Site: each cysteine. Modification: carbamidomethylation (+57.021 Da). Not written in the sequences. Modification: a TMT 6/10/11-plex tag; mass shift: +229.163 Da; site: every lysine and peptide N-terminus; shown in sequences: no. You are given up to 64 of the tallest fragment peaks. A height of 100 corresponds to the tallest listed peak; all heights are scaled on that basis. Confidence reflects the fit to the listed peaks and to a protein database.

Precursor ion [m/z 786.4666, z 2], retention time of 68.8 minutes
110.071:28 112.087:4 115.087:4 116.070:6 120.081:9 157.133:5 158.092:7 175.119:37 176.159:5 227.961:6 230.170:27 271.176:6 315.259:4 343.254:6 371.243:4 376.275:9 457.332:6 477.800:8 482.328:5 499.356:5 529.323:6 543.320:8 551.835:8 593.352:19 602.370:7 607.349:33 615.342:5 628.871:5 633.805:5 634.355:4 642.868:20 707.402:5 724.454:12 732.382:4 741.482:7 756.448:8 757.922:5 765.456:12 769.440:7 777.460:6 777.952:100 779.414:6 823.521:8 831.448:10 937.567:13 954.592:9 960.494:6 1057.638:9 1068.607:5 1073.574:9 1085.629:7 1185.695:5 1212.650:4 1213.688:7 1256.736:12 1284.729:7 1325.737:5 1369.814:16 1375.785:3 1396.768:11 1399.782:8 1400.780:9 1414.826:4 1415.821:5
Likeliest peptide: LRLEVNMQALR
Probability: 0.99
Mods: only the fixed ones | Calculated mass: 1570.9180 Da | Precursor mass error: +0.4 ppm | Matched intensity: 64% | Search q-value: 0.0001 | Protein match: Myosin heavy chain, non-muscle (zip, Q99323) | Residues: 1647-1657 | Species: Drosophila melanogaster | Observed mass: 1570.919 Da
Annotated peaks: imm(R-17) (112.09), y1-17 (158.09), y1 (175.12), cleaved tag (230.17), y2-17 (271.18), a1 (315.26), b1 (343.25), b6^2 (477.80), b2-17 (482.33), b2 (499.36), b7^2 (543.32), b8^2 (607.35), y10^2 (615.34), b9-17^2 (634.36), b9^2 (642.87), b4-17 (724.45), y6 (732.38), b4 (741.48), prec-18^2 (777.46), prec-17^2 (777.95), b5-17 (823.52), y7 (831.45), b6-17 (937.57), b6 (954.59), y8 (960.49), a7 (1057.64), b7-17 (1068.61), y9 (1073.57), b7 (1085.63), a8 (1185.70), y10-17 (1212.65), b8 (1213.69), a9 (1256.74), b9 (1284.73)

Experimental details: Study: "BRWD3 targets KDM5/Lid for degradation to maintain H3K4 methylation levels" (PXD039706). The origin of the sample is Drosophila melanogaster. Recorded for this sample: material: embryos; time: 18-24 h after egg laying; extract: anti-HA immunoprecipitation; mixed conditions: BRWD3-HA IP and Oregon-R control IP, 3 replicates each. The protease here was trypsin. Acquired on Orbitrap Fusion with HCD.